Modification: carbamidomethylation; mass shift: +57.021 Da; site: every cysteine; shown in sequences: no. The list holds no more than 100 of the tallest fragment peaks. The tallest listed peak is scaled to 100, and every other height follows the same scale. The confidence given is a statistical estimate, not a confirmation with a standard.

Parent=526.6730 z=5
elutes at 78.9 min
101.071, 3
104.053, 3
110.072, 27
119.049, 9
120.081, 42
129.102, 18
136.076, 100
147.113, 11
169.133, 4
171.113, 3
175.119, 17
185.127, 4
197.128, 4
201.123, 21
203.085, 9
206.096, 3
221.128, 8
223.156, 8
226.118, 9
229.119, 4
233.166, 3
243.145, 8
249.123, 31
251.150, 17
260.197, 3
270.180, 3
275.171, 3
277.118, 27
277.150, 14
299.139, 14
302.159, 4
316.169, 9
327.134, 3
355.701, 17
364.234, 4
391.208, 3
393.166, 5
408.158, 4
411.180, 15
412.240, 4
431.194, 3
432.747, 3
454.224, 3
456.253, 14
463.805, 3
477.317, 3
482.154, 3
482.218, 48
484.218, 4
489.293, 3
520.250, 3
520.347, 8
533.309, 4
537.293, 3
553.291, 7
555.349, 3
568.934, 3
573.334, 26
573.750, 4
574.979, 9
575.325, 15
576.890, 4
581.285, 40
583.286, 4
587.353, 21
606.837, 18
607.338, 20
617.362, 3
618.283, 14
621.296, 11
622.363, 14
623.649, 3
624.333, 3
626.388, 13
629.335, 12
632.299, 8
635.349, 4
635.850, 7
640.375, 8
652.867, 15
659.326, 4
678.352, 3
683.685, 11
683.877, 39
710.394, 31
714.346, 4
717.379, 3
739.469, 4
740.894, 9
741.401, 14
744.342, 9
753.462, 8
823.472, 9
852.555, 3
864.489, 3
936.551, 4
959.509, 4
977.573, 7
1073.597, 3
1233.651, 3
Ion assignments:
110.072,imm(H)
120.081,imm(F)
136.076,imm(Y)
171.113,int(AV)
175.119,y(1)
201.123,int(LD-CO)
206.096,b(3)++
223.156,a(2)
229.119,int(LD)
243.145,int(NK)
249.123,int(FE-CO)
251.150,b(2)
277.118,int(FE)
299.139,int(YY-CO)
327.134,int(YY)
355.701,y(6)++
364.234,int(IIH)
393.166,b(3)-H2O
411.180,b(3)
412.240,y(7)++
431.194,int(PGFE)
454.224,b(11)+++
456.253,y(12)+++
482.218,b(4)
520.250,int(YNKN)
533.309,y(9)++
553.291,a(5)
573.334,y(5)
574.979,y(15)+++
581.285,b(5)
606.837,y(10)++
607.338,y(10)++ isotope
629.335,y(16)+++
632.299,b(10)++
635.349,y(11)++
683.685,y(17)+++
683.877,y(12)++
710.394,y(6)
740.894,y(13)++
741.401,y(13)++ isotope
744.342,b(6)
823.472,y(7)
936.551,y(8)
Top hit: HLCAVYYNKNPGFEIIHGLLDR
Match confidence: confident, 99%
Not ruled out: n/a
Chemical formula: C120H181N33O32S
Theoretical neutral mass: 2628.3271 Da
Protein: Phenylalanine--tRNA ligase beta subunit (FARSB, Q9NSD9)
Residues whose order the peaks leave open: H1-L2, N8-K9, G18-D21

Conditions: The sample originates from Homo sapiens. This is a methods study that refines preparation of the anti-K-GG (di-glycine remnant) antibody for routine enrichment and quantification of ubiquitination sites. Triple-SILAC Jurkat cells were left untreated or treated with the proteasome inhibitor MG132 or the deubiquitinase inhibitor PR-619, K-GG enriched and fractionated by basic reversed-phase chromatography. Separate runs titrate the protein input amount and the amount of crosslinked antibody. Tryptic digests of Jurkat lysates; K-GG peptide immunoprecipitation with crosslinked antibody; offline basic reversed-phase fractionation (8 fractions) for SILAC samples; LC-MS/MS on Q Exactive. Recorded for this sample: strain: Jurkat; extract: K-GG peptide immunoprecipitation; method: SILAC triple labelling (light/medium/heavy), basic reversed-phase fractionation; fraction: basic reversed-phase fraction 6. The protease here was trypsin. Fragmentation was done with HCD.